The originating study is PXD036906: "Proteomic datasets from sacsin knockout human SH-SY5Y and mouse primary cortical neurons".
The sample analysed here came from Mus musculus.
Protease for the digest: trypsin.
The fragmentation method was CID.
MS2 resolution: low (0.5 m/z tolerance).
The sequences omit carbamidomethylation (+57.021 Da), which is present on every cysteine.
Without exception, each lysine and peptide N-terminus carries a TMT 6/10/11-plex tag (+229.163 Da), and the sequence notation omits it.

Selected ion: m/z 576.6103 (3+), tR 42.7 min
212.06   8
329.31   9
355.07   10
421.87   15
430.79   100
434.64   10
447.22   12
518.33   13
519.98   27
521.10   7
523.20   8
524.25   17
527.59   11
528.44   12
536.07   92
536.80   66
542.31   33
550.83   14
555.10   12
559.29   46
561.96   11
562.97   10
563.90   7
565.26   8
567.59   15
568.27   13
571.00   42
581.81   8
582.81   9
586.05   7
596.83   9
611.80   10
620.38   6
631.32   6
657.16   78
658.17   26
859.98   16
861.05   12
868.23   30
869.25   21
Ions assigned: 430.79 (y8(2+)); 536.07 (y10(2+)); 657.16 (b4); 658.17 (b4 iso1); 868.23 (b6); 869.25 (b6 iso1)
Ranking:
  QPMAPNPCEANGGR (toss-up, 60%)
  anything else (toss-up, 40%)
Precursor neutral mass: 1726.809 Da